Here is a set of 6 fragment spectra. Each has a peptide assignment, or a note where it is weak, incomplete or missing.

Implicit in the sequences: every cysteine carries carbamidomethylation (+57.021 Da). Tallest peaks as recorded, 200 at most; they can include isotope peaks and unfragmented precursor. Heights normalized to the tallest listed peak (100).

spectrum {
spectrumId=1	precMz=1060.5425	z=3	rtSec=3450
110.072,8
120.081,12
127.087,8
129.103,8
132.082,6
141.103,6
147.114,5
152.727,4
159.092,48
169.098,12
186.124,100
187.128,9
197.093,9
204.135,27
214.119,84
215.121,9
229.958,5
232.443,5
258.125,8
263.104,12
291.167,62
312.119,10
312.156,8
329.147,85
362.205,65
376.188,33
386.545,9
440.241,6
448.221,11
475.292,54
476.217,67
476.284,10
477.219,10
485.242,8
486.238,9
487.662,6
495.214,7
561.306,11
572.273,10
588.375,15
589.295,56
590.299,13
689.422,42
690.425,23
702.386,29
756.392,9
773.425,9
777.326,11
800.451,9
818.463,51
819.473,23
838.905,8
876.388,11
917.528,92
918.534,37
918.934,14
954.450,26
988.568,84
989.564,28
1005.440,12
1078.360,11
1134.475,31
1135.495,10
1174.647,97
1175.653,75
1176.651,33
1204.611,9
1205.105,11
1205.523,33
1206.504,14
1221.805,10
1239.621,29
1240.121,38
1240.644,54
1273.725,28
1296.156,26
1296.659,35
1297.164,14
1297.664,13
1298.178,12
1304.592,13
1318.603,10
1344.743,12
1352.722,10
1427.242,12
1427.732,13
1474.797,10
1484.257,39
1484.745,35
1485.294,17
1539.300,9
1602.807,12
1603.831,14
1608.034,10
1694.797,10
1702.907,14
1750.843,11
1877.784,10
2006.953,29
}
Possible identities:
#1 NVDFLIAEYFEHVEEAVWAVETLIASGK (confidence 99%)
Modifications: none
Error: +6.1 ppm
Share of listed intensity explained: 72%
Species: Homo sapiens
Fragment annotation: 186.124 (a2+); 1174.647 (y11+); 917.528 (y9+); 329.147 (b3+); 988.568 (y10+); 214.119 (b2+); 1175.653 (y11+ iso1); 476.217 (b4+); 362.205 (y4+); 291.167 (y3+); 589.295 (b5+); 475.292 (y5+); 818.463 (y8+); 159.092 (W immonium); 689.422 (y7+); 1240.121 (y22++ iso1); 918.534 (y9+ iso1); 1296.659 (y23++ iso1); 376.188 (internal DFL); 1176.651 (y11+ iso2); 702.386 (b6+); 1239.621 (y22++); 989.564 (y10+ iso1); 1273.725 (y12+); 204.135 (y2+); 1296.156 (y23++); 690.425 (y7+ iso1); 819.473 (y8+ iso1); 588.375 (y6+); 1297.164 (y23++ iso2); 590.299 (b5+ iso1); 1297.664 (y23++ iso3); 120.081 (F immonium); 1344.743 (y13+); 263.104 (internal DF); 448.221 (a4+); 561.306 (a5+); 1352.722 (y24++); 312.119 (b3-NH3+); 572.273 (b5-NH3+); 477.219 (b4+ iso1); 486.238 (internal EAVW); 187.128 (a2+ iso1); 773.425 (b7+); 197.093 (b2-NH3+); 756.392 (b7-NH3+); 800.451 (y8-H2O+); 215.121 (b2+ iso1); 129.103 (y1-H2O+); 258.125 (internal WA); 110.072 (H immonium); 147.114 (y1+)

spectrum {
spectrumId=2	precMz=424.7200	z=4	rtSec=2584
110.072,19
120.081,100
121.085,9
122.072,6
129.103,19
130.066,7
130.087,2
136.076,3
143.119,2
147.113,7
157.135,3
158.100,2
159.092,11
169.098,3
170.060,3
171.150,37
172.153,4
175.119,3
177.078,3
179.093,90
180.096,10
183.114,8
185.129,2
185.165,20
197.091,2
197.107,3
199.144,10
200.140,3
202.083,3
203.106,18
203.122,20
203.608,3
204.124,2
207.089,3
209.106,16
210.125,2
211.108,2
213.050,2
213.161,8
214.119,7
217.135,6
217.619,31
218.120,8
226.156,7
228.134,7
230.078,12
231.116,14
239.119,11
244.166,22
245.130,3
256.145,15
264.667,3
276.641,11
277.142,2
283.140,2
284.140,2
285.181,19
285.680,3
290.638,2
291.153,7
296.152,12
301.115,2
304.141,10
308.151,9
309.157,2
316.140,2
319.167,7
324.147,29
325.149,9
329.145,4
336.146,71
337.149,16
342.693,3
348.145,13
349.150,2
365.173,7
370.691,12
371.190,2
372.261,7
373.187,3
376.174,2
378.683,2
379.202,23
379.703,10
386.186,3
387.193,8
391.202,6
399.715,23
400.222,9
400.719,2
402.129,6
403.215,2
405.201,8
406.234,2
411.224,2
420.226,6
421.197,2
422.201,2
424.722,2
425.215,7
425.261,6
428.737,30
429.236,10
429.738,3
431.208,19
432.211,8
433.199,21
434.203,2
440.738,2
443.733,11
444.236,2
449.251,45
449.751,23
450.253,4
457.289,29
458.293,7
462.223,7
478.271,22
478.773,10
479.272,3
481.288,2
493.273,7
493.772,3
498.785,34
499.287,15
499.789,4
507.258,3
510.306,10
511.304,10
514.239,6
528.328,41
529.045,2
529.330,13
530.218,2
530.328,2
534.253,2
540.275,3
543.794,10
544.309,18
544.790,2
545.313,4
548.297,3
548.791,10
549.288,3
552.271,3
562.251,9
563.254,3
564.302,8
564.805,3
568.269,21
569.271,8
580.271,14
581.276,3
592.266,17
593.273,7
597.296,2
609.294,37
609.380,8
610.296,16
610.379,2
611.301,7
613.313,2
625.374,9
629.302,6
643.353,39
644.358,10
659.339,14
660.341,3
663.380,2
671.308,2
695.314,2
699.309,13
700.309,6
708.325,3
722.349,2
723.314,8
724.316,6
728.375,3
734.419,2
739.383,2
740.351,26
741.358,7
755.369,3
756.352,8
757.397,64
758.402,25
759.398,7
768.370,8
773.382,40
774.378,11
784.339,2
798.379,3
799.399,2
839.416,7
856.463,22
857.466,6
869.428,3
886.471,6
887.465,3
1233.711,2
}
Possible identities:
#1 [Acetyl]-HWPFMVVNDAGRPK (confidence 90%)
Modifications: acetylation on the N-terminus
Error: +9.3 ppm
Share of listed intensity explained: 35%
Species: Homo sapiens
Fragment annotation: 120.081 (F immonium); 757.397 (y7+); 528.328 (y5+); 643.353 (y6+); 428.737 (y8++); 457.289 (y4+); 758.402 (y7+ iso1); 379.202 (y7++); 478.271 (y9++); 856.463 (y8+); 244.166 (y2+); 110.072 (H immonium); 129.103 (y1-H2O+); 431.208 (internal WPF); 592.266 (b4-H2O+); 348.145 (b2-H2O+); 529.330 (y5+ iso1); 370.691 (y7-NH3++); 159.092 (W immonium); 429.236 (y8++ iso1); 543.794 (y10++); 478.773 (y9++ iso1); 511.304 (y5-NH3+); 379.703 (y7++ iso1); 644.358 (y6+ iso1); 562.251 (internal WPFM); 121.085 (F immonium iso1); 723.314 (b5-H2O+); 432.211 (internal WPF iso1); 458.293 (y4+ iso1); 147.113 (y1+); 226.156 (y2-H2O+); 593.273 (b4-H2O+ iso1); 420.226 (y8-NH3++); 857.466 (y8+ iso1); 724.316 (b5-H2O+ iso1); 329.145 (internal VND); 264.667 (y5++); 563.254 (internal WPFM iso1); 479.272 (y9++ iso2); 429.738 (y8++ iso2); 371.190 (y7-NH3++ iso1); 739.383 (y7-H2O+); 301.115 (internal NDA); 130.087 (y1-NH3+); 349.150 (b2-H2O+ iso1); 530.328 (y5+ iso2)

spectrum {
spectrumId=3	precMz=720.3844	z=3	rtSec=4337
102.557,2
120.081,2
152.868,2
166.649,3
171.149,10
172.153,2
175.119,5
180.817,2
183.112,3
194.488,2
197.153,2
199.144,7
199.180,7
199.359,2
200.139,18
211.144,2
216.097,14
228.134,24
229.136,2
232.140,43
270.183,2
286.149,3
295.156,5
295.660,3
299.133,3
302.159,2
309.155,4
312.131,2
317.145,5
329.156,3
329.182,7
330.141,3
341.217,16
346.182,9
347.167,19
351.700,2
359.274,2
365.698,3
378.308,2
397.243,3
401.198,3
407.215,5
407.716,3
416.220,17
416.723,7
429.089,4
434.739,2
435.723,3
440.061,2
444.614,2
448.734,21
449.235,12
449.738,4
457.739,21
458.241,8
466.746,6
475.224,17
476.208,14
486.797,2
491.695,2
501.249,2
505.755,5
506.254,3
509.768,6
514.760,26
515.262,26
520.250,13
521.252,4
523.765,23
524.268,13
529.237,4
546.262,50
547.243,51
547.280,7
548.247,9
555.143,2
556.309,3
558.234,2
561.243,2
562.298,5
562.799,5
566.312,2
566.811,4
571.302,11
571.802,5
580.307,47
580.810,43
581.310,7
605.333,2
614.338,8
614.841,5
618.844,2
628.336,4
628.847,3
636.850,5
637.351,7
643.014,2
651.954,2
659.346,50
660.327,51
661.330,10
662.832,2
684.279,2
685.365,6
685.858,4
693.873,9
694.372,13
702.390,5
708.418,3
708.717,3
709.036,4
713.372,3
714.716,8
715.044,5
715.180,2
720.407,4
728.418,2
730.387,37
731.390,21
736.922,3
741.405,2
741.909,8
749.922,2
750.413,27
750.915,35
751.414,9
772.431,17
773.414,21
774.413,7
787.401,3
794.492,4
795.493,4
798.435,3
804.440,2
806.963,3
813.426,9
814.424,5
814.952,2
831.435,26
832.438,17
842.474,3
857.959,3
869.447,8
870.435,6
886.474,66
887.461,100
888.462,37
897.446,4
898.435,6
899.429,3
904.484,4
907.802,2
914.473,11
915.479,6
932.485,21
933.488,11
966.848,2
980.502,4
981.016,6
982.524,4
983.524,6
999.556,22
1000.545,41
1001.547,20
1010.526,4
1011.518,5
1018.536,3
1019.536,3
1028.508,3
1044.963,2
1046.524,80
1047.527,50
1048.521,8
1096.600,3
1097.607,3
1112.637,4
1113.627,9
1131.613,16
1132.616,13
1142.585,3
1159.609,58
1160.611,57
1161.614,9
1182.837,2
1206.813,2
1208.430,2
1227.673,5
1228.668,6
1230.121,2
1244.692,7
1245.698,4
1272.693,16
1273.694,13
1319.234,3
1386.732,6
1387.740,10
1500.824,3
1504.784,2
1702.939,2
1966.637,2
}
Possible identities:
#1 ERFSPLTTNLINLLAEN[Deamidated]GR (confidence 99%)
Modifications: deamidation on N17
Error: -3.2 ppm
Share of listed intensity explained: 74%
Species: Homo sapiens
Fragment annotation: 887.461 (y8+); 1046.524 (b9+); 1159.609 (b10+); 1160.611 (b10+ iso1); 547.243 (y5+); 660.327 (y6+); 1047.527 (b9+ iso1); 580.307 (b10++); 580.810 (b10++ iso1); 232.140 (y2+); 1000.545 (y9+); 888.462 (y8+ iso1); 730.387 (b6+); 750.915 (b13++ iso1); 750.413 (b13++); 831.435 (b7+); 515.262 (b9-H2O++ iso1); 514.760 (b9-H2O++); 228.134 (internal NL); 523.765 (b9++); 731.390 (b6+ iso1); 457.739 (b8-H2O++); 773.414 (y7+); 932.485 (b8+); 1001.547 (y9+ iso1); 347.167 (y3+); 200.139 (internal NL-CO); 416.220 (b7++); 832.438 (b7+ iso1); 1131.613 (a10+); 341.217 (internal NLI); 1272.693 (b11+); 476.208 (y4+); 216.097 (internal TN); 1273.694 (b11+ iso1); 520.250 (b4+); 1132.616 (a10+ iso1); 694.372 (b12++ iso1); 524.268 (b9++ iso1); 571.302 (b10-H2O++); 914.473 (b8-H2O+); 933.488 (b8+ iso1); 661.330 (y6+ iso1); 1387.740 (b12+ iso1); 693.873 (b12++); 751.414 (b13++ iso2); 548.247 (y5+ iso1); 813.426 (b7-H2O+); 1161.614 (b10+ iso2); 1113.627 (y10+); 869.447 (y8-H2O+); 458.241 (b8-H2O++ iso1); 614.338 (y11++); 714.716 (parent-NH3+++); 1244.692 (a11+); 416.723 (b7++ iso1); 774.413 (y7+ iso1); 637.351 (b11++ iso1); 329.182 (internal TNL); 581.310 (b10++ iso2); 870.435 (y8-NH3+); 466.746 (b8++); 685.365 (b12-NH3++); 1386.732 (b12+); 1228.668 (y11+ iso1); 915.479 (b8-H2O+ iso1); 175.119 (y1+); 814.424 (b7-H2O+ iso1); 317.145 (internal TTN); 571.802 (b10-H2O++ iso1); 636.850 (b11++); 1227.673 (y11+); 702.390 (a6+); 614.841 (y11++ iso1); 407.215 (b7-H2O++); 628.336 (b11-NH3++); 309.155 (b5++); 521.252 (b4+ iso1); 1245.698 (a11+ iso1); 529.237 (y5-H2O+); 904.484 (a8+); 982.524 (y9-H2O+); 842.474 (b15++); 1018.536 (a9+); 1019.536 (a9+ iso1); 1096.600 (y10-NH3+); 365.698 (b6++); 1142.585 (b10-NH3+); 806.963 (b14++); 1097.607 (y10-NH3+ iso1); 1028.508 (b9-H2O+); 329.156 (y3-H2O+); 330.141 (y3-NH3+); 299.133 (internal TTN-H2O); 286.149 (b2+); 435.723 (y8-NH3++); 407.716 (b7-H2O++ iso1); 798.435 (b14-NH3++); 211.144 (internal PL); 605.333 (y11-H2O++); 741.405 (b13-H2O++); 229.136 (internal NL iso1); 120.081 (F immonium)

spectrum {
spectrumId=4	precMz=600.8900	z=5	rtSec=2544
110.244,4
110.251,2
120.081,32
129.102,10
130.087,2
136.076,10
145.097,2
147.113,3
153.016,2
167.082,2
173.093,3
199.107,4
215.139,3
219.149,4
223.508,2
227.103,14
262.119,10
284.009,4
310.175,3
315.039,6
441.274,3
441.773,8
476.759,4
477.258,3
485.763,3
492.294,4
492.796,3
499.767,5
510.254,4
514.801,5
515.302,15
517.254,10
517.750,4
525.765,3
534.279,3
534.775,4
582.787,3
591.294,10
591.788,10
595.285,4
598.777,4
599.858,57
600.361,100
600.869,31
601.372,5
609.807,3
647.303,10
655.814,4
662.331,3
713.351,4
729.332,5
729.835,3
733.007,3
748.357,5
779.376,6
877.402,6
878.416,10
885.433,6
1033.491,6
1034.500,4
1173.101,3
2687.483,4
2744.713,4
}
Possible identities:
#1 ATDKDITGTLSNPEVFNYGVETHEAYK with an M+1 precursor (confidence 65%)
#2 ATDKDITGTLSN[Deamidated]PEVFNYGVETHEAYK (confidence 25%)
Deamidation and a 13C precursor both add about 1 Da.
Species: Homo sapiens
Fragment annotation, assuming the first: 120.081 (F immonium); 227.103 (internal PE); 647.303 (y5+); 136.076 (Y immonium); 517.254 (y9++); 262.119 (internal FN); 129.102 (y1-H2O+); 885.433 (b9-H2O+); 877.402 (y7+); 1033.491 (y9+); 499.767 (b10-H2O++); 729.332 (y12++); 748.357 (y6+); 598.777 (y10++); 199.107 (internal PE-CO); 510.254 (y4+); 655.814 (y11++); 1034.500 (y9+ iso1); 713.351 (b14-H2O++); 729.835 (y12++ iso1); 310.175 (y2+); 147.113 (y1+); 173.093 (b2+); 215.139 (internal IT); 145.097 (a2+); 130.087 (y1-NH3+)

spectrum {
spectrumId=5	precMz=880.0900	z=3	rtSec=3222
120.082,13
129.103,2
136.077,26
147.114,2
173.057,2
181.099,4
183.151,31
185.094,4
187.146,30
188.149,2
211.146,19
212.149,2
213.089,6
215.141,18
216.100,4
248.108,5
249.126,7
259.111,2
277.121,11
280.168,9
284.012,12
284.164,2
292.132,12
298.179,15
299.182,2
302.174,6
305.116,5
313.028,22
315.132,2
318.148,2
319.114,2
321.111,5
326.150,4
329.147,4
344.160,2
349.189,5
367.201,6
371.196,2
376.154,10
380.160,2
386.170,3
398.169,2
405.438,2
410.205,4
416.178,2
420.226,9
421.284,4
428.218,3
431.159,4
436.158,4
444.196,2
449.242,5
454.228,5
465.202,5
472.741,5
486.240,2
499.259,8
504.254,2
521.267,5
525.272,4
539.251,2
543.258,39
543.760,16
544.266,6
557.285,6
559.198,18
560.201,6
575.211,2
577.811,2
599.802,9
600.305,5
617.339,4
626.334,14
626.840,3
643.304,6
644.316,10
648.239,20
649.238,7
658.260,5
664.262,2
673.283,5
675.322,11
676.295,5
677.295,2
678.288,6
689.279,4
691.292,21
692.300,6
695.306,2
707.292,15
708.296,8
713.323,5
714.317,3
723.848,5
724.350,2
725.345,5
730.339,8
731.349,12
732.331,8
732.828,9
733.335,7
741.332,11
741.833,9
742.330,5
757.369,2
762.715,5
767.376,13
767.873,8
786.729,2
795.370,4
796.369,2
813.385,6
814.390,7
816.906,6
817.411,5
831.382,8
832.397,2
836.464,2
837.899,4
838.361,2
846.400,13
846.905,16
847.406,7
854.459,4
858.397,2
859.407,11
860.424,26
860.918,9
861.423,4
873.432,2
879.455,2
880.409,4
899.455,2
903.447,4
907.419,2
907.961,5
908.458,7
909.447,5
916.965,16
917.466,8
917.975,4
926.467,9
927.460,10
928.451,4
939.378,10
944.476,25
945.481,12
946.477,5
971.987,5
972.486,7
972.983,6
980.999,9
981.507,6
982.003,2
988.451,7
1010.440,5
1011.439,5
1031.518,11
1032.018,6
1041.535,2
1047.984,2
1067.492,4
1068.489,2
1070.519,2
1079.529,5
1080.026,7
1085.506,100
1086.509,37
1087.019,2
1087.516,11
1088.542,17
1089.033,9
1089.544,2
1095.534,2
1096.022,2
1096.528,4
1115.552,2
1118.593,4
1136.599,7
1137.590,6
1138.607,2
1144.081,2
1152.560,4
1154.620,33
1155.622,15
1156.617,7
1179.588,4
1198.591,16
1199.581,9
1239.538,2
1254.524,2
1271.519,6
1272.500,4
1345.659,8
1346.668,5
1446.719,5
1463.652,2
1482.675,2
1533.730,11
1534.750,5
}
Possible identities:
#1 [Acetyl]-EYQNTQLSVSTFLPEQSSHGTSR (confidence 99%)
Modifications: acetylation on the N-terminus
Error: +6.6 ppm
Share of listed intensity explained: 39%
Species: Homo sapiens
Fragment annotation: 1085.506 (y10+); 543.258 (y10++); 1086.509 (y10+ iso1); 860.424 (y16++); 136.077 (Y immonium); 1088.542 (y20++); 543.760 (y10++ iso1); 1198.591 (y11+); 916.965 (y17++); 767.376 (y14++); 120.082 (F immonium); 731.349 (y7+); 1087.516 (y10+ iso2); 1031.518 (y19++); 859.407 (y8+); 1533.730 (y14+); 644.316 (y6+); 599.802 (y11++); 860.918 (y16++ iso1); 980.999 (y18++); 420.226 (y4+); 1345.659 (y12+); 917.466 (y17++ iso1); 767.873 (y14++ iso1); 1080.026 (y20-NH3++); 988.451 (y9+); 908.458 (y17-NH3++); 972.486 (y18-NH3++); 972.983 (y18-NH3++ iso1); 816.906 (y15++); 981.507 (y18++ iso1); 544.266 (y10++ iso2); 1032.018 (y19++ iso1); 678.288 (b5+); 557.285 (y5+); 1346.668 (y12+ iso1); 1079.529 (y20-H2O++); 907.961 (y17-H2O++); 1446.719 (y13+); 723.848 (y13++); 971.987 (y18-H2O++); 449.242 (internal STFL); 600.305 (y11++ iso1); 817.411 (y15++ iso1); 917.975 (y17++ iso2); 1067.492 (y10-H2O+); 326.150 (internal QNT-H2O); 861.423 (y16++ iso2); 1152.560 (y21++); 714.317 (y7-NH3+); 1068.489 (y10-H2O+ iso1); 724.350 (y13++ iso1); 344.160 (internal QNT); 982.003 (y18++ iso2)

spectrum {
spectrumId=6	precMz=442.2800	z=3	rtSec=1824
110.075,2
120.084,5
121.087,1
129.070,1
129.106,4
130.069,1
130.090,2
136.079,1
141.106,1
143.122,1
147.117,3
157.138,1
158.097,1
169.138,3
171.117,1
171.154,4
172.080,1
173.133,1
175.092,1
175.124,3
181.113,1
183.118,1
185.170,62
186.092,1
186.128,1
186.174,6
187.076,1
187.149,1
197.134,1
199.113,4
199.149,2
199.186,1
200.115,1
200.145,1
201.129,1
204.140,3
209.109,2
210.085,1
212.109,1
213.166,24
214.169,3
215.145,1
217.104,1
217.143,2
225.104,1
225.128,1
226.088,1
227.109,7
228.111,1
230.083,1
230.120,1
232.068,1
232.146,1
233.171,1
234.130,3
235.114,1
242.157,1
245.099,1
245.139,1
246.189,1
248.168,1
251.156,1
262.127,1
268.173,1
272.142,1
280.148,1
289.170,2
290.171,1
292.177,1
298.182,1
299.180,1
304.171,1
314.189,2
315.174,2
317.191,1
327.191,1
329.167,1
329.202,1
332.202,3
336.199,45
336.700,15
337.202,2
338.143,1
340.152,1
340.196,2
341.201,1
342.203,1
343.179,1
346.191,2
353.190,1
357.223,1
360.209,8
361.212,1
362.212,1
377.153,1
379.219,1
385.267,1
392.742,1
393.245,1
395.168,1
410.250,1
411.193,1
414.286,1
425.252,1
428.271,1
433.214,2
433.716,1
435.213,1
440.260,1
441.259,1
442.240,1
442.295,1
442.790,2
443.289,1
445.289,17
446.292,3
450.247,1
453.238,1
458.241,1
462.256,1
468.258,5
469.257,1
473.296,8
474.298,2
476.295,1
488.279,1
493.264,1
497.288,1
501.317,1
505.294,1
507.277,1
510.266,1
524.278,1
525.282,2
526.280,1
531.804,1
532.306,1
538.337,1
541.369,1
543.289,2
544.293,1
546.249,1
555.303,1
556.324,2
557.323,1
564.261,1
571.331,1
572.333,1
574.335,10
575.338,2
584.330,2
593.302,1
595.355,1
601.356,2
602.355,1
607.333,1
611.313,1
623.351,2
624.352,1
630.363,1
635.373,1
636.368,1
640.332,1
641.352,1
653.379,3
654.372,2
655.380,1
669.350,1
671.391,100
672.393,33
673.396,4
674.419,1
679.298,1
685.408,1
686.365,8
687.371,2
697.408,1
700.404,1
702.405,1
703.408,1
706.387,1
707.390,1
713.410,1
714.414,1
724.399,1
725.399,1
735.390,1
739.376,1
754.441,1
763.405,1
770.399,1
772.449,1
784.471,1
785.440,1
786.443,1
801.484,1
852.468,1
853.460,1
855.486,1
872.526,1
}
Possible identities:
#1 [Acetyl]-AVTKVIPELKGK (confidence 60%)
Fragment annotation: 654.372 (y6-NH3+); 392.742 (y7++); 393.245 (y7++ iso1); 655.380 (y6-NH3+ iso1)

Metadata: Sample origin: Homo sapiens. The protein sample was treated with trypsin for digestion. Precursors were fragmented using HCD.